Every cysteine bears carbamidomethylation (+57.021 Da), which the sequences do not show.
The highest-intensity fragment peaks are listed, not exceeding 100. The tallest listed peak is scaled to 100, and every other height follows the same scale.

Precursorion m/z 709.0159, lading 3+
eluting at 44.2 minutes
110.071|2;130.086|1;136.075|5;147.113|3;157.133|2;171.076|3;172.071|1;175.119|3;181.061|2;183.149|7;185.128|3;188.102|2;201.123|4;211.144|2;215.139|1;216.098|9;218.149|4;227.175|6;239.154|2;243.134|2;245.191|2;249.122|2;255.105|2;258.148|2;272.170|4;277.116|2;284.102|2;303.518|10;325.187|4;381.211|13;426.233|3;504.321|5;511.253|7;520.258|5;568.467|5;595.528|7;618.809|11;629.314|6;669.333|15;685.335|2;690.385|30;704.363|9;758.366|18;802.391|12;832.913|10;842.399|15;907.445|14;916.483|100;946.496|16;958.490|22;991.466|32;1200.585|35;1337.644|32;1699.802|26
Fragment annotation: 110.071 H immonium, 130.086 y1-17, 136.075 Y immonium, 147.113 y1, 183.149 internal PI-28, 188.102 a2, 201.123 y2-17, 211.144 internal PI, 215.139 internal LT, 216.098 b2, 218.149 y2, 249.122 internal TF, 277.116 internal FE, 325.187 internal NPI, 381.211 y3, 426.233 b4, 511.253 b9-18^2, 520.258 b9^2, 669.333 y11^2, 758.366 y6, 907.445 b8-18, 958.490 y8, 1200.585 y10, 1337.644 y11, 1699.802 y14
Candidate sequences:
  TNPINTFHNQSLTFEYAK 0.99
Modified residues: none | Error: -0.8 ppm | Intensity explained: 44% | Cleavages seen: 10 of 17 | Species: Chlamydomonas reinhardtii

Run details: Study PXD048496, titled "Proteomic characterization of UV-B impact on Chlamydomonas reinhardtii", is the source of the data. Organism: Chlamydomonas reinhardtii. Sample details: material: cells, membrane-enriched pellet; treatment: control (UV-B blocked); time: 16 h; medium: High Salt Medium. Cleavage enzyme: trypsin. These spectra were measured on Q Exactive HF.